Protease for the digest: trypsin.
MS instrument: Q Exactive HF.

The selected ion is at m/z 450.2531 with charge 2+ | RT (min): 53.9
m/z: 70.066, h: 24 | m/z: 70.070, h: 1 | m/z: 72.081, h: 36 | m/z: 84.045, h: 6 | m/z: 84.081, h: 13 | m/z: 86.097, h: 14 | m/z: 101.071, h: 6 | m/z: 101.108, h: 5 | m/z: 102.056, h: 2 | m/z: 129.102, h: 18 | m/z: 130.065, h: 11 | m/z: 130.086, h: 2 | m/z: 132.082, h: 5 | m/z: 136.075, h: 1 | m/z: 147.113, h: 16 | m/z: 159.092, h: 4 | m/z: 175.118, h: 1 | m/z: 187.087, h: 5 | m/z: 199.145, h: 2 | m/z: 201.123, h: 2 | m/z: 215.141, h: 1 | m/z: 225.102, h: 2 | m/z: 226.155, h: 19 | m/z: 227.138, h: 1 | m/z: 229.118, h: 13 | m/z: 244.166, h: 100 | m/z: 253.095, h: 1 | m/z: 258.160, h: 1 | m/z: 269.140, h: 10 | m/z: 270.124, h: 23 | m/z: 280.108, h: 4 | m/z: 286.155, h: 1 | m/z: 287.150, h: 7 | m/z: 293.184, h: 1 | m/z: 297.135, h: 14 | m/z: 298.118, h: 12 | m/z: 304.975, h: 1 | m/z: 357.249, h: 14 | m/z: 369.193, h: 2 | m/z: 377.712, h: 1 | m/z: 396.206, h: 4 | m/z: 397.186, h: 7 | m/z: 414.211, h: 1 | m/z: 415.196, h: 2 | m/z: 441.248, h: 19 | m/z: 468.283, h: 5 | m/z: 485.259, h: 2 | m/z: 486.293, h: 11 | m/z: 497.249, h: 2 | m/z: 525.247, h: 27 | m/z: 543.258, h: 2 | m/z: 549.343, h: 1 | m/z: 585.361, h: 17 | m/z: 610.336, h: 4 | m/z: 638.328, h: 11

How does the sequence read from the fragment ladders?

Converting the precursor at m/z 450.2531 (2+) to neutral mass gives 898.492 Da.

The y-ion series, read from the C-terminus, with a start of 19.018 (water plus a proton):
y1 147.113: +128.095 = K
y2 244.166: +97.053 = P
y3 357.249: +113.083 = L/I
y4 486.293: +129.044 = E
y5 585.361: +99.068 = V
Interval from the last y ion to the full peptide (MH+): 314.14 = a gap that could be Q + W

b ladder, starting at 1.007 for a proton, read from the N-terminus:
b? 414.211: +413.204 = a gap that this step does not resolve
b? 543.258: +129.047 = E
Step from the final b ion to the whole peptide (MH+ - H2O): 338.23 = a gap that this step does not resolve

So far the sequence reads [314.14]VELPK, with masses in place of the unread parts. L is written for L/I.

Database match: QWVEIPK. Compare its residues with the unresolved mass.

314.14 Da is QW, whose residues add up to 314.138.
Calculated mass 898.491 Da; observed 898.492 Da.

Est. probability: 0.99
Interpreted peaks: 147.113 y1, 244.166 y2, 357.249 y3, 486.293 y4, 585.361 y5, 293.184 y5++, 414.211 b3, 543.258 b4, 129.102 y1-H2O, 130.086 y1-NH3, 226.155 y2-H2O, 227.138 y2-NH3, 468.283 y4-H2O, 377.712 y6-NH3++, 297.135 b2-H2O, 298.118 b2-NH3, 396.206 b3-H2O, 397.186 b3-NH3, 525.247 b4-H2O, 638.328 b5-H2O, 101.071 a1, 287.150 a2, 441.248 p-H2O++, 201.123 int. VE-CO, 229.118 int. VE, 258.160 int. WV-CO, 286.155 int. WV, 415.196 int. WVE, 70.066 Imm-P, 72.081 Imm-V, 84.045 Imm-E-H2O, 84.081 Imm-K-NH3, 86.097 Imm-L/I, 101.108 Imm-K, 102.056 Imm-E, 159.092 Imm-W